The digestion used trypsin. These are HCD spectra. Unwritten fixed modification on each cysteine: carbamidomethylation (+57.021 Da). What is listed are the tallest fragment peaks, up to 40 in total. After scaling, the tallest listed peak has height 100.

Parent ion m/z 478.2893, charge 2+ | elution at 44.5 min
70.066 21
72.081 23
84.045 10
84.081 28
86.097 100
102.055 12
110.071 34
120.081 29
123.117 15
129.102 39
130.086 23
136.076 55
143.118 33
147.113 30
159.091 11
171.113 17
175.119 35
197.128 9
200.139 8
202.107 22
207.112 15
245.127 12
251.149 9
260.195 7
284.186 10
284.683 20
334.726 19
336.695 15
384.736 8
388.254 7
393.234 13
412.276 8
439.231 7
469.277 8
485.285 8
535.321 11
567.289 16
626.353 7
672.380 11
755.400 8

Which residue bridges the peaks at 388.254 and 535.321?
Measured gap 147.067 versus residue mass 147.068: a match to phenylalanine (F).

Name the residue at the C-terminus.
Lysine (K)

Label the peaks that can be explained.
147.113 y1+ +K, 260.195 y2+ +L, 388.254 y4+ +AG, 535.321 y5+ +F, 672.380 y6+ +H, 336.695 y6++, 393.234 y7++ +I, 171.113 b2+ +AV, 129.102 y1-H2O+, 130.086 y1-NH3+, 143.118 a2+, 469.277 parent-H2O++, 251.149 int. IH, 72.081 immonium V, 84.081 immonium K-NH3, 86.097 immonium L/I, 110.071 immonium H, 120.081 immonium F

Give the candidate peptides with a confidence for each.
AVIHFAGLK
Estimated confidence: very strong, 99%